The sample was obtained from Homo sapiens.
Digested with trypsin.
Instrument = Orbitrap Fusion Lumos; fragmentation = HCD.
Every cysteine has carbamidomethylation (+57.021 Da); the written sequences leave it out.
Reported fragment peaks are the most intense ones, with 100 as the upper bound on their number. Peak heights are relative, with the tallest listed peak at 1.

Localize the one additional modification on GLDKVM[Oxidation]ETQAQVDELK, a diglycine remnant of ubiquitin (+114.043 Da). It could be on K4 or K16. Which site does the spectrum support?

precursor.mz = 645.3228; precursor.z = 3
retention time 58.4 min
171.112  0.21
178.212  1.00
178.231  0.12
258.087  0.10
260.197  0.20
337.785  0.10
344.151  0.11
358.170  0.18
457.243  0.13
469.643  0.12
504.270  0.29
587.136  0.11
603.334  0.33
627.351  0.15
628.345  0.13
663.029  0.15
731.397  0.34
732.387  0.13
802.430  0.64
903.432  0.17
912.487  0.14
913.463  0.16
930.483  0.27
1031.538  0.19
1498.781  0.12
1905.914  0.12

The modification is located at K4, i.e. GLDK[GG]VM[Oxidation]ETQAQVDELK. It is K4, and not K16, that fits y5 at 603.334, y6 at 731.397 and y7 at 802.430.

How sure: secure
Labelled peaks:
260.197  y2
504.270  y4
603.334  y5
731.397  y6
802.430  y7
930.483  y8
1031.538  y9
171.112  b2
627.351  b5
903.432  b7
912.487  y8-H2O
913.463  y8-NH3
457.243  y8-NH3++
358.170  DK[GG] internal